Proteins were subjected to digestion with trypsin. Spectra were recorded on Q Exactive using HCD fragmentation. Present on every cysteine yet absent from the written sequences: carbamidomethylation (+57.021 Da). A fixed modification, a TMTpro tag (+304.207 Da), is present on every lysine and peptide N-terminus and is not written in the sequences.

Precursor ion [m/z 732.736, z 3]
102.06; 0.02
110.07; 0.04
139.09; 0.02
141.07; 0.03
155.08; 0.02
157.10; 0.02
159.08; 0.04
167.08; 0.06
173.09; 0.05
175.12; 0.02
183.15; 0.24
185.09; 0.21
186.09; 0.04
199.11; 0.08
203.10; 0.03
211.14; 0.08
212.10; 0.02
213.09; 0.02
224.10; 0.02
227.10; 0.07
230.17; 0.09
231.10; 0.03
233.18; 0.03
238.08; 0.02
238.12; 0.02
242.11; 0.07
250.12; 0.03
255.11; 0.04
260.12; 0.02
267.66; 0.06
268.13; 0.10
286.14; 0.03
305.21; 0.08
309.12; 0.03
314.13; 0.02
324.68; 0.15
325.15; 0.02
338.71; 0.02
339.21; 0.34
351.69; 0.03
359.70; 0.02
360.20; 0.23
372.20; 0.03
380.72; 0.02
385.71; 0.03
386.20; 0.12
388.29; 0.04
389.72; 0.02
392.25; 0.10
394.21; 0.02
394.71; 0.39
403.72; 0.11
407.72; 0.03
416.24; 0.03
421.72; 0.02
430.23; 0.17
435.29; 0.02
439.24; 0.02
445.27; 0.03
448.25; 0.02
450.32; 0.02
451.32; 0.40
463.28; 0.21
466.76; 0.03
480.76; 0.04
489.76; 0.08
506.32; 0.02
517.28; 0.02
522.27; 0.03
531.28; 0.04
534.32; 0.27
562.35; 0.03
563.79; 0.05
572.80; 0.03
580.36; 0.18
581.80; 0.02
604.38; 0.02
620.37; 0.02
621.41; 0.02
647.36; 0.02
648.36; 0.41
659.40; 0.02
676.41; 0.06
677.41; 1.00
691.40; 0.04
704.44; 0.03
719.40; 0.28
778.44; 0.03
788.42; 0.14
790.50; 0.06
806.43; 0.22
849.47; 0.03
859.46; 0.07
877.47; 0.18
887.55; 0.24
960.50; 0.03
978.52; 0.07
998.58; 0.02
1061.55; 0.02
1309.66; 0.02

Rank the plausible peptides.
SAANASATTTEPLPEK [firm]

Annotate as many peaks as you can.
imm. E (102.06), AS-H2O internal (141.07), AT-H2O internal (155.08), AS internal (159.08), AT internal (173.09), PL-CO internal (183.15), TT-H2O internal (185.09), AN internal (186.09), EP-CO internal (199.11), TT internal (203.10), PL internal (211.14), TE-H2O internal (213.09), EP internal (227.10), TE internal (231.10), SAT-H2O internal (242.11), SAT internal (260.12), cleaved tag (305.21), y3++ (339.21), b1 (392.25), a2 (435.29), b2-H2O (445.27), y1 (451.32), b2 (463.28), a3 (506.32), b3 (534.32), y2-H2O (562.35), y2 (580.36), a4 (620.37), b4 (648.36), y3-H2O (659.40), y3 (677.41), a5 (691.40), b5 (719.40), a6 (778.44), b6-H2O (788.42), y4 (790.50), b6 (806.43), a7 (849.47), b7-H2O (859.46), b7 (877.47), y5 (887.55), b8-H2O (960.50), b8 (978.52), y6-H2O (998.58), b9-H2O (1061.55), b11 (1309.66)

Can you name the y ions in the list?
y1, y2, y3, y4 and y5.

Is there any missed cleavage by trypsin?
Missed cleavages: none.

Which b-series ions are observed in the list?
b1, b2, b3, b4, b5, b6, b7, b8 and b11.

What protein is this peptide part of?
Tumor protein D52 (TPD52, P55327), residues 204 to 219.